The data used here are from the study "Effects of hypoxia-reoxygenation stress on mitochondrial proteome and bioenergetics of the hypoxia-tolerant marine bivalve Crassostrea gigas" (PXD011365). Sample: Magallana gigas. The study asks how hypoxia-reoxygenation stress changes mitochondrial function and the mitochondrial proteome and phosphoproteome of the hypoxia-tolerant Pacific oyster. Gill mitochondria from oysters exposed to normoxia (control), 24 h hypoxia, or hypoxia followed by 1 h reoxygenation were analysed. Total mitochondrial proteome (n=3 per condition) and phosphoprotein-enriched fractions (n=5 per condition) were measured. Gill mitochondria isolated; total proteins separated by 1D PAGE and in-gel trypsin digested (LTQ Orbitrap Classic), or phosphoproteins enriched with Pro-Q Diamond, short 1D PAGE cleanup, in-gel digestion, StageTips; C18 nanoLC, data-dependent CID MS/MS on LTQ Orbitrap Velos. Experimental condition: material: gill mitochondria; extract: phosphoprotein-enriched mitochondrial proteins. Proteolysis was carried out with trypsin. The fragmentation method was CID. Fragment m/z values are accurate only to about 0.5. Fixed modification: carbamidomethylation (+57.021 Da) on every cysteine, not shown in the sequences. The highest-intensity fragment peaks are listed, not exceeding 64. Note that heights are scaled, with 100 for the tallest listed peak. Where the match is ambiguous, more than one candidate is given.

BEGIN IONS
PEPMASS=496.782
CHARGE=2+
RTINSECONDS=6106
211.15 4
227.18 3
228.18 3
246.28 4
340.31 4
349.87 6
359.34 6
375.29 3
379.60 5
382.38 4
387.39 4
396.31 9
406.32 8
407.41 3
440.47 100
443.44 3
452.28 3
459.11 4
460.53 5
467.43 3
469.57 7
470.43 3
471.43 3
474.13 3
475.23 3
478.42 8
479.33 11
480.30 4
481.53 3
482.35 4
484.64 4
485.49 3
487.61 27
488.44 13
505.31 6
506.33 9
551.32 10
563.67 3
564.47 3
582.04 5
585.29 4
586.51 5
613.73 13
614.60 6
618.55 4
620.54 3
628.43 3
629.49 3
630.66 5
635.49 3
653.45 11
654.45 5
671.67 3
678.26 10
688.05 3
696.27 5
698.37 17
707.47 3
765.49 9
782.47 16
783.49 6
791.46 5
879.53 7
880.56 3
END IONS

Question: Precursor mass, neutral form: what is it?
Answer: It comes to 991.549 Da, via (m/z − 1.00728) × 2.

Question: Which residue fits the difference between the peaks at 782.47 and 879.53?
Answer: A gap of 97.06 fits proline (P), residue mass 97.05.

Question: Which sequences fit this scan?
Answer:
  LPEFFIAR 0.99

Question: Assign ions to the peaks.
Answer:
- 211.15: b_2
- 246.28: y_2
- 340.31: b_3
- 359.34: y_3
- 440.47: y_7(2+)
- 487.61: precursor-18(2+)
- 506.33: y_4
- 653.45: y_5
- 654.45: y_5 13C
- 765.49: y_6-17
- 782.47: y_6
- 783.49: y_6 13C
- 879.53: y_7
- 880.56: y_7 13C